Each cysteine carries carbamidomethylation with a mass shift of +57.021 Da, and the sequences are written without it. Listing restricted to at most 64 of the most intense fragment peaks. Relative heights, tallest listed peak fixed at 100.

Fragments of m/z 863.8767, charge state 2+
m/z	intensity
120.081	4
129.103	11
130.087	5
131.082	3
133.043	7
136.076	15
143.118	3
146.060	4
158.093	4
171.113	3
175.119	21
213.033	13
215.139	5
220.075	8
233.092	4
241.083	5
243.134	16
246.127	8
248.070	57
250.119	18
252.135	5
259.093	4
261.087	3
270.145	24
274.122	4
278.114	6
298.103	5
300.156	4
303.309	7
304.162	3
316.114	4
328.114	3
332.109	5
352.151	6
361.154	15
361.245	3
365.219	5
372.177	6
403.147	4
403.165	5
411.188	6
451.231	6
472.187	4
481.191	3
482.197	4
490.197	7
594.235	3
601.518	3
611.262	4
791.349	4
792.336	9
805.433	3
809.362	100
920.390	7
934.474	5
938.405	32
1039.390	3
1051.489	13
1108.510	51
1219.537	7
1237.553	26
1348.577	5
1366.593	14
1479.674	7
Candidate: SCLEEGLEPTCFER (confidence 0.99)
PTMs: only the fixed ones; Elemental formula: C71H111N19O27S2; Calculated monoisotopic mass: 1725.7338 Da; Protein match: Flavin-containing monooxygenase 3 (Fmo3, P97501); Species: Mus musculus; Measured neutral mass: 1725.739 Da; Order not shown by the fragments: S1-C2, P9-T10
Assignments:
120.081	4	imm F
129.103	11	?
130.087	5	?
131.082	3	?
133.043	7	imm C(cam)
136.076	15	?
143.118	3	int GL-CO
146.060	4	?
158.093	4	y1-NH3+
171.113	3	int GL
175.119	21	y1+
213.033	13	?
215.139	5	int LE-CO
220.075	8	a2+
233.092	4	?
241.083	5	int EE-H2O
243.134	16	int LE
246.127	8	int CL-CO
248.070	57	b2+
250.119	18	?
252.135	5	?
259.093	4	int EE
261.087	3	?
270.145	24	?
274.122	4	int CL
278.114	6	?
298.103	5	int EEG-H2O
300.156	4	int EGL
303.309	7	?
304.162	3	y2+
316.114	4	int EEG
328.114	3	?
332.109	5	?
352.151	6	?
361.154	15	b3+
361.245	3	?
365.219	5	?
372.177	6	int LEE
403.147	4	?
403.165	5	int CLE
411.188	6	?
451.231	6	y3+
472.187	4	b4-H2O+
481.191	3	?
482.197	4	?
490.197	7	b4+
594.235	3	y4-NH3+
601.518	3	?
611.262	4	y4+
791.349	4	y6-H2O+
792.336	9	y6-NH3+
805.433	3	?
809.362	100	y6+
920.390	7	y7-H2O+
934.474	5	?
938.405	32	y7+
1039.390	3	?
1051.489	13	y8+
1108.510	51	y9+
1219.537	7	y10-H2O+
1237.553	26	y10+
1348.577	5	y11-H2O+
1366.593	14	y11+
1479.674	7	y12+

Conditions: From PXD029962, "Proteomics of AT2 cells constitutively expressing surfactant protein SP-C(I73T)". The biological source of the sample is Mus musculus. The sample: strain: C57BL/6J; material: isolated lung alveolar type 2 cells; genotype: Sftpc I73T knock-in with Emc3 deletion in AT2 cells (I73T/CreERT;Emc3 flox/flox). The proteins underwent trypsin digestion. Spectra were recorded on Q Exactive HF using HCD fragmentation.